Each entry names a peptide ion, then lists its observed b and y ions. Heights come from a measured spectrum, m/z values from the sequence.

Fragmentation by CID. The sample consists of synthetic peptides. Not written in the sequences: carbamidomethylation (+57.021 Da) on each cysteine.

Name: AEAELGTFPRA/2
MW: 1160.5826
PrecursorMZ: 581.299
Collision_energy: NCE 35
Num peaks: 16
201.0870 12 b2
272.1241 9 b3
296.1661 1 y5^2+
401.1667 15 b4
481.2587 11 y9^2+
490.2773 78 y4
514.2507 54 b5
536.7747 3 b10^2+
545.7800 5 y10^2+
571.2722 12 b6
591.3250 26 y5
648.3464 100 y6
672.3199 31 b7
761.4304 30 y7
890.4730 7 y8
961.5101 11 y9

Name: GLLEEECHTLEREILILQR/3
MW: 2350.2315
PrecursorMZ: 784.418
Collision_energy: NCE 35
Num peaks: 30
284.1969 2 b3
413.2395 1 b4
416.2616 3 y3
520.8324 12 y8^2+
529.3456 6 y4
585.3537 5 y9^2+
642.4297 30 y5
656.2979 1 b11^2+
671.3246 4 b6
692.4196 22 y11^2+
734.3484 5 b12^2+
755.5138 10 y6
760.9490 28 y12^2+
798.8698 11 b13^2+
831.3553 2 b7
840.9644 44 y13^2+
855.4118 8 b14^2+
884.5564 5 y7
905.4857 52 y14^2+
911.9538 6 b15^2+
968.4142 12 b8
970.0069 100 y15^2+
1025.0378 2 b17^2+
1034.5282 100 y16^2+
1040.6575 2 y8
1069.4619 6 b9
1089.0671 3 b18^2+
1091.0703 48 y17^2+
1182.5459 2 b10
1311.5885 2 b11

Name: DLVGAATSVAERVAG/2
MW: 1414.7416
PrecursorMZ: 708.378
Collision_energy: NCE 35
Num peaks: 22
328.1867 2 b3
402.2459 4 y4
456.2453 3 b5
527.2824 4 b6
531.2885 4 y5
585.8093 87 b12^2+
594.3226 2 y13^2+
602.3256 7 y6
628.3301 3 b7
635.3435 51 b13^2+
670.8621 100 b14^2+
701.3940 1 y7
715.3621 1 b8
788.4261 3 y8
814.4305 4 b9
885.4677 4 b10
889.4738 4 y9
960.5109 4 y10
1014.5102 3 b11
1088.5695 3 y12
1170.6113 8 b12
1269.6797 3 b13

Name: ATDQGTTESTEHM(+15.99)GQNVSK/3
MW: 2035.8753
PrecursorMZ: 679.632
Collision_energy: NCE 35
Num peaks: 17
288.1190 2 b3
416.1776 4 b4
458.7189 2 y8^2+
473.1991 2 b5
574.2467 5 b6
617.2800 12 y11^2+
632.3362 2 y6
732.3252 14 y13^2+
779.3716 5 y7
782.8490 20 y14^2+
804.3370 1 b8
811.3597 65 y15^2+
875.3890 15 y16^2+
902.3762 2 b17^2+
916.4305 2 y8
932.9025 100 y17^2+
983.4263 2 y18^2+